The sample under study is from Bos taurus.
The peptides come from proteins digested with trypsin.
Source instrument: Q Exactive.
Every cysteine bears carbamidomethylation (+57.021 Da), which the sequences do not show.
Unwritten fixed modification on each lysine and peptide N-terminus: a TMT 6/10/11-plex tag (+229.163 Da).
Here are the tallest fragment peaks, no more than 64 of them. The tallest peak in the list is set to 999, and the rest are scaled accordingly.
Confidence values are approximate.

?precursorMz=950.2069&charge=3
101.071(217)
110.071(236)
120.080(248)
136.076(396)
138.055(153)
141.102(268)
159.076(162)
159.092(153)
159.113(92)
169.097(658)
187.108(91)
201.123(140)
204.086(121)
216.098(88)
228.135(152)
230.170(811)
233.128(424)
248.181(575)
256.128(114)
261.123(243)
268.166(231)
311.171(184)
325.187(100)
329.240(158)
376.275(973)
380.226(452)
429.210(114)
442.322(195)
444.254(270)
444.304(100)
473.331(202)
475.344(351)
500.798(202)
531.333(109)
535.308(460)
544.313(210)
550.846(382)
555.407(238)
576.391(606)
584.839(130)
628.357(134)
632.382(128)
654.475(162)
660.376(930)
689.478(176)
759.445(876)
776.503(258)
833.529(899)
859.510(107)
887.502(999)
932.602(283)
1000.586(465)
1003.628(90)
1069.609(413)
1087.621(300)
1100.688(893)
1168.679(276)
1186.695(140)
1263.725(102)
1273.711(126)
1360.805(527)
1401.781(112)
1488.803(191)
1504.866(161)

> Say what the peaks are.
376.275: y1, 475.344: y2, 576.391: y3, 689.478: y4, 776.503: y5, 833.529: y6, 932.602: y7, 1003.628: y8, 1100.688: y9, 550.846: y9²⁺, 632.382: y10²⁺, 1360.805: y11, 1504.866: y13, 444.304: b2, 531.333: b3, 660.376: b4, 759.445: b5, 887.502: b6, 1000.586: b7, 1087.621: b8, 1186.695: b9, 1273.711: b10, 1401.781: b12, 1488.803: b13, 1069.609: b8-H2O, 1168.679: b9-H2O, 859.510: a6, 141.102: internal-PA-CO, 159.076: internal-SA, 159.113: internal-SV-CO, 169.097: internal-PA, 187.108: internal-SV, 201.123: internal-IS, 216.098: internal-SAG, 228.135: internal-VQ, 233.128: internal-PY-CO, 261.123: internal-PY, 268.166: internal-PAV, 325.187: internal-PAVG, 429.210: internal-PYPA, 101.071: imm. Q, 136.076: imm. Y, 230.170: whole tag

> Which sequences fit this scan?
TISEVQLSVSAGSPYPAVGSLTVK
How sure: 99%

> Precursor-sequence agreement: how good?
theoretical_mz=950.2072; error=-0.4 ppm.

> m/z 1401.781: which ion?
You are looking at b12 at m/z 1401.781, which corresponds to the first 12 residues (TISEVQLSVSAG), charge 1+.

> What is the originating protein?
Complement C4 (C4, P01030), residues 438 to 461 (shared; other genes: 1).